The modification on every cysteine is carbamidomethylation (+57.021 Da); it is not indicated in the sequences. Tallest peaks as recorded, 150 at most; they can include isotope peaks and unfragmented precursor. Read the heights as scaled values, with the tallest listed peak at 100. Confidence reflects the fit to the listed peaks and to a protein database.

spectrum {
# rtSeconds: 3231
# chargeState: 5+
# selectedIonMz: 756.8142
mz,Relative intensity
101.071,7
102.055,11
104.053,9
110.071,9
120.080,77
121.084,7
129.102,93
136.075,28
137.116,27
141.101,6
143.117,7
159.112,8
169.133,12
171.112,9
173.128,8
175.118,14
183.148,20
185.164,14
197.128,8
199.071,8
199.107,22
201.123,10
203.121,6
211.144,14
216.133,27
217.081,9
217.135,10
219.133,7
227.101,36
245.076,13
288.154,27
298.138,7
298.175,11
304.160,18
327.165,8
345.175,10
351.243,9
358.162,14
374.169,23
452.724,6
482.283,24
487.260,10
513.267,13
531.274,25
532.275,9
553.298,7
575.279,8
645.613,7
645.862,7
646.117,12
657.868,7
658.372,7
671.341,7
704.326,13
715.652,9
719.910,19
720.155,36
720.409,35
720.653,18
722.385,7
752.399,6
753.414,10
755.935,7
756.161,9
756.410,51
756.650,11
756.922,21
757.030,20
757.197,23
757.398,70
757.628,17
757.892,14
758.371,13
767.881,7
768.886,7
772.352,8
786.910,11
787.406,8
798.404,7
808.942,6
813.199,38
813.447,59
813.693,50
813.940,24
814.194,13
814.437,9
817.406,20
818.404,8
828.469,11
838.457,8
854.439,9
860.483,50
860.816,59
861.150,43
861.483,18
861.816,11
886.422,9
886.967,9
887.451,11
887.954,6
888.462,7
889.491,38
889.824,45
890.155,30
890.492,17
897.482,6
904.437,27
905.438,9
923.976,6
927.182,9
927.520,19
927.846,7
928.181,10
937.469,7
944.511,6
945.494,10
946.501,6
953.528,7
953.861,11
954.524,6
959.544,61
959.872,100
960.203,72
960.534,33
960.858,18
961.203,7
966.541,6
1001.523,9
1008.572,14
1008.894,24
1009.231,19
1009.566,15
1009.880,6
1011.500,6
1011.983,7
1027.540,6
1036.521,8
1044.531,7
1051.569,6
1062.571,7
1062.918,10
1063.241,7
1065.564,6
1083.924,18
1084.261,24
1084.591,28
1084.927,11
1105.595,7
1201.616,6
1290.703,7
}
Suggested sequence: SKESVPEFPLSPPKKKDLSLEEIQKKLEAAEER [very strong, 99%]
Modifications: none
Chemical formula: C168H279N43O55
Precursor error: -0.3 ppm
Bond coverage: 19 of 32
Neutral mass: 3779.035 Da
Order not shown by the fragments: S1-K2, S4-V5, P12-L18, S19-L20, I23-K25, A29-E31
Assigned peaks: 101.071 imm(Q), 102.055 imm(E), 120.080 imm(F), 121.084 imm(F) isotope, 175.118 y1, 199.107 b2-17, 216.133 b2, 217.135 b2 isotope, 298.175 int PLS, 304.160 y2, 327.165 b3-18, 345.175 b3, 374.169 int PEF, 452.724 b8(2+), 513.267 b5-18, 531.274 b5, 532.275 b5 isotope, 575.279 y5, 657.868 y11(2+), 658.372 y11(2+) isotope, 671.341 int PEFPLS, 704.326 y6, 722.385 y12(2+), 753.414 p-17(5+), 786.910 y13(2+), 787.406 y13(2+) isotope, 817.406 y7, 818.404 y7 isotope, 886.422 b8-18, 886.967 y15(2+), 889.491 y23(3+), 889.824 y23(3+) isotope, 890.155 y23(3+) 2nd isotope, 890.492 y23(3+) 3rd isotope, 904.437 b8, 905.438 b8 isotope, 927.182 y24(3+), 927.520 y24(3+) isotope, 927.846 y24(3+) 2nd isotope, 928.181 y24(3+) 3rd isotope, 945.494 y8, 946.501 y8 isotope, 959.544 y25(3+), 959.872 y25(3+) isotope, 960.203 y25(3+) 2nd isotope, 960.534 y25(3+) 3rd isotope, 1008.572 y26(3+), 1051.569 y27(3+), 1083.924 y28(3+), 1084.261 y28(3+) isotope, 1084.591 y28(3+) 2nd isotope, 1084.927 y28(3+) 3rd isotope, 1201.616 b11

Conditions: Sample: Homo sapiens. Sample details: material: cell lysate; method: SILAC, Q Exactive; silac pair: MCF-10A vs MCF-7. Proteins were cut into peptides with trypsin. Fragmentation was done with HCD.